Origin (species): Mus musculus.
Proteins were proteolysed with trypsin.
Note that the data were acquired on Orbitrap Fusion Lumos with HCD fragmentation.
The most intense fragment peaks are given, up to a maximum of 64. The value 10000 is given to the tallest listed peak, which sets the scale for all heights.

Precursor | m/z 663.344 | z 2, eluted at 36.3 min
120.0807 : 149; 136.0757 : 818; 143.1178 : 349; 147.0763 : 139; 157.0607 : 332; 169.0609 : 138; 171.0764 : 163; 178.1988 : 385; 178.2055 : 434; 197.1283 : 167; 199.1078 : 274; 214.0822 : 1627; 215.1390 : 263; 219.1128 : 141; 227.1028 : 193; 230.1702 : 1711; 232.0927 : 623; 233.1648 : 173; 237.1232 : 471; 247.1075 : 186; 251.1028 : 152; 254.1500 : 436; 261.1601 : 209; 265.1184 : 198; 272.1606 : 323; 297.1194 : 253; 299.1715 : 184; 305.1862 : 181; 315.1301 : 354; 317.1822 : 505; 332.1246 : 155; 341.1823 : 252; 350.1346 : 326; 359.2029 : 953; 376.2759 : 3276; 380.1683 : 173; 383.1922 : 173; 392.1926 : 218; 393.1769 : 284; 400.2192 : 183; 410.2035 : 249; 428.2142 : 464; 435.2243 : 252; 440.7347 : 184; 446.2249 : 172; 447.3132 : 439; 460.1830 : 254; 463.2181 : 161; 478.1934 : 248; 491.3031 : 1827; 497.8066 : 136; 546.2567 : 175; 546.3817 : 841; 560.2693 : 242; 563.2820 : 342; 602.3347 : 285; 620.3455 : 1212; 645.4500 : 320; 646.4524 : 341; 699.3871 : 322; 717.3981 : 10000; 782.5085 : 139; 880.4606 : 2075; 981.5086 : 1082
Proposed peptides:
1. SSGLTYPEDK(+229.16), firm
Modified residues: a TMT 6/10/11-plex tag on K10 | Chemical formula: C55[13C]4H93N12[15N]O21 | Matched intensity: 74% | Protein match: E3 ubiquitin-protein ligase UBR3 (Ubr3, Q5U430) | Residues: 302-311 | Precursor neutral mass: 1324.673 Da
Identified fragments:
m/z 376.28: y1
m/z 491.30: y2
m/z 620.35: y3
m/z 717.40: y4
m/z 880.46: y5
m/z 440.73: y5++
m/z 981.51: y6
m/z 232.09: b3
m/z 446.22: b5
m/z 602.33: y3-H2O
m/z 699.39: y4-H2O
m/z 157.06: b2-H2O
m/z 214.08: b3-H2O
m/z 428.21: b5-H2O
m/z 147.08: a2
m/z 197.13: int. LT-H2O
m/z 199.11: int. PE-CO
m/z 215.14: int. LT
m/z 227.10: int. PE
m/z 237.12: int. TY-CO
m/z 247.11: int. TY-H2O
m/z 254.15: int. GLT-H2O
m/z 265.12: int. TY
m/z 272.16: int. GLT
m/z 435.22: int. GLTY
m/z 136.08: imm Y
m/z 230.17: whole tag